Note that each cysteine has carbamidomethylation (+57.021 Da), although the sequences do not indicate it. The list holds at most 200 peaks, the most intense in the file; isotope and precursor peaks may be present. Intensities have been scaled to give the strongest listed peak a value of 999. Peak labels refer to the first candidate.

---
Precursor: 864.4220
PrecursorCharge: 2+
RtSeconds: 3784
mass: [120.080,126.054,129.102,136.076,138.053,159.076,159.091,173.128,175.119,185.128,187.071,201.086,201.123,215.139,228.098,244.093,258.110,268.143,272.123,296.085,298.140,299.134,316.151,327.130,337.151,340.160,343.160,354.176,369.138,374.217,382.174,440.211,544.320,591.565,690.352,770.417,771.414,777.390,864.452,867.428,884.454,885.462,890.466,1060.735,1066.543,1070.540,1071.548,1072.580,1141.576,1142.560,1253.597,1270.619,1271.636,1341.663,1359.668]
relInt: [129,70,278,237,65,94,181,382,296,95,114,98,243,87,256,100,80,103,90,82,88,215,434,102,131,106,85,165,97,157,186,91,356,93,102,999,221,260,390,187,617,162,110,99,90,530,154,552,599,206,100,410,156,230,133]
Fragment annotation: none made
Top candidate: none found

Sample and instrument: The protein sample was treated with trypsin for digestion. Acquired on Q Exactive with HCD.